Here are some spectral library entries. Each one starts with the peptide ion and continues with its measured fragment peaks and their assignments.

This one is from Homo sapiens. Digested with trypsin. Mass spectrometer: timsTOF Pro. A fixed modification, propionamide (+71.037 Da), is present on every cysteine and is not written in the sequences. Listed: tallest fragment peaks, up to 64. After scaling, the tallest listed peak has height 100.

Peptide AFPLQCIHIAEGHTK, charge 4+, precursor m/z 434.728
227.4483; 17.90,
248.1620; 32.40 <y2>,
254.1599; 22.22,
294.1414; 17.90,
295.1074; 17.14,
311.1655; 25.61,
339.1995; 24.11,
367.2164; 34.84,
368.1689; 21.28,
368.2021; 30.88,
368.7069; 48.97,
382.7025; 24.67,
385.2237; 28.44 <y3>,
392.1949; 18.46,
395.1656; 26.56 <internal AEGH>,
399.1864; 20.90,
407.2065; 19.96,
410.2445; 21.28,
428.2643; 17.14,
431.2165; 21.47,
438.2400; 18.84,
443.2409; 20.90,
446.7401; 55.57 <y8 2+>,
461.7291; 31.25,
468.2131; 35.40,
478.2251; 16.76,
487.2668; 26.17,
496.2177; 22.22,
497.2195; 28.25,
503.2754; 30.69 <y9 2+>,
506.9339; 24.49,
508.2524; 25.24,
517.2498; 58.40,
537.2478; 32.01,
538.2906; 19.96,
546.2336; 25.98,
553.2644; 47.27 <y5-H2O>,
571.2854; 74.22 <y5>,
573.7803; 17.14,
590.2985; 55.57 <y10 2+>,
609.2992; 34.08,
615.3179; 19.21,
621.3287; 20.53,
628.3148; 26.56,
631.3175; 30.69,
637.3152; 17.90,
638.3317; 29.00,
639.3605; 18.26,
642.3275; 93.41 <y6>,
645.3217; 63.67 <y11-H2O 2+>,
654.3241; 30.13 <y11 2+>,
666.3340; 44.82,
687.8549; 17.90,
702.3305; 16.76,
708.8566; 19.02,
710.8731; 26.73 <y12 2+>,
720.3613; 26.17,
746.3589; 18.26,
755.4047; 100.00 <y7>,
756.3919; 21.85,
892.4695; 25.61 <y8>,
893.4609; 51.61,
905.4330; 19.02,
1005.5508; 45.02 <y9>
Match probability: 99%